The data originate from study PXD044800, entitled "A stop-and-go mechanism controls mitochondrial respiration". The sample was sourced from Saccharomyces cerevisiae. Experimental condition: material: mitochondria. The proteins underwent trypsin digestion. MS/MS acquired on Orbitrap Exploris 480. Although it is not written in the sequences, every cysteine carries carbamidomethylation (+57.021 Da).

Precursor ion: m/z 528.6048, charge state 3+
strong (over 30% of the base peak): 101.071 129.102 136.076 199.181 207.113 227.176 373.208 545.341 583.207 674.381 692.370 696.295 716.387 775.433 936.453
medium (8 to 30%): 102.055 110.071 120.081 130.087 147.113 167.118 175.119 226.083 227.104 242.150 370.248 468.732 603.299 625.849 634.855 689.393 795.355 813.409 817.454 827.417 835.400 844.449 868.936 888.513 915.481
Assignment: SN[Deamidated]HNELLTEIREK [toss-up]; else SNHN[Deamidated]ELLTEIREK [toss-up]
From protein: ATP synthase subunit alpha, mitochondrial (ATP1, P07251) | Location: 511-523 | Species: Saccharomyces cerevisiae | Observed mass: 1582.793 Da
Matched peaks for the leading candidate: 147.113 y1, 545.341 y4, 674.381 y5, 775.433 y6, 888.513 y7, 583.207 b5, 696.295 b6, 129.102 y1-H2O, 130.087 y1-NH3, 102.055 imm E, 110.071 imm H